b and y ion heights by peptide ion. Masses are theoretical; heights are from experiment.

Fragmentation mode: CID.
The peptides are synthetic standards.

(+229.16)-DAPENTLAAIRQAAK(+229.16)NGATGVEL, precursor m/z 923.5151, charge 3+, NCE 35
-----
[345.197,37] b1
[416.234,22] b2
[417.234,3] y4
[513.287,6] b3
[642.330,19] b4
[691.385,19] b11²⁺
[755.415,9] b12²⁺
[756.373,12] b5
[760.384,3] y8
[772.441,6] y13²⁺
[790.933,19] b13²⁺
[826.452,19] b14²⁺
[828.983,16] y14²⁺
[857.420,25] b6
[864.502,19] y15²⁺
[900.020,9] y16²⁺
[956.562,6] y17²⁺
[970.504,12] b7
[1005.081,12] b15²⁺
[1007.086,9] y18²⁺
[1041.541,16] b8
[1062.102,6] b16²⁺
[1064.108,34] y19²⁺
[1090.613,12] b17²⁺
[1112.578,22] b9
[1117.641,22] y9
[1126.132,12] b18²⁺
[1128.629,9] y20²⁺
[1176.655,16] b19²⁺
[1177.156,100] y21²⁺
[1188.679,12] y10
[1205.166,19] b20²⁺
[1212.674,97] y22²⁺
[1225.663,6] b10
[1254.700,3] b21²⁺
[1259.716,6] y11
[1387.774,6] y12
-----

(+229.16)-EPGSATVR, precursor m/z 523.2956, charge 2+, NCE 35
-----
[175.119,13] y1
[274.187,2] y2
[344.193,1] y7²⁺
[359.213,54] b1
[375.235,2] y3
[446.272,3] y4
[456.266,3] b2
[513.287,10] b3
[533.304,1] y5
[590.326,2] y6
[600.319,5] b4
[671.356,13] b5
[687.378,100] y7
[772.404,19] b6
[871.472,17] b7
-----

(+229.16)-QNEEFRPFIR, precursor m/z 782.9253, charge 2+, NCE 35
-----
[288.203,5] y2
[344.716,12] y5²⁺
[358.229,19] b1
[418.250,3] y6²⁺
[435.271,1] y3
[472.272,25] b2
[482.772,5] y7²⁺
[517.267,37] b6²⁺
[532.324,100] y4
[547.293,4] y8²⁺
[565.793,3] b7²⁺
[601.314,58] b3
[604.315,21] y9²⁺
[639.327,11] b8²⁺
[688.425,15] y5
[695.869,37] b9²⁺
[730.357,96] b4
[835.494,66] y6
[877.425,16] b5
[964.536,27] y7
[1033.526,67] b6
[1093.579,7] y8
[1130.579,3] b7
[1207.622,23] y9
[1277.648,10] b8
[1390.732,58] b9
-----

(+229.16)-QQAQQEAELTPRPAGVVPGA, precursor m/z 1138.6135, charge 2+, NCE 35
-----
[358.229,5] b1
[486.287,10] b2
[557.324,8] b3
[667.377,2] y8
[685.383,13] b4
[796.426,2] y16²⁺
[805.428,5] b12²⁺
[813.442,13] b5
[823.478,2] y9
[889.473,5] b14²⁺
[917.984,8] b15²⁺
[920.531,43] y10
[942.484,25] b6
[960.003,2] y19²⁺
[967.518,49] b16²⁺
[1013.521,17] b7
[1017.052,100] b17²⁺
[1021.579,31] y11
[1065.579,4] b18²⁺
[1094.090,11] b19²⁺
[1142.564,16] b8
[1255.648,29] b9
[1263.706,13] y13
[1334.743,29] y14
[1356.696,31] b10
[1453.748,1] b11
[1463.785,15] y15
[1591.844,14] y16
[1609.850,6] b12
[1719.902,10] y17
[1777.939,1] b14
[1790.940,15] y18
[1918.998,12] y19
[1934.029,3] b16
-----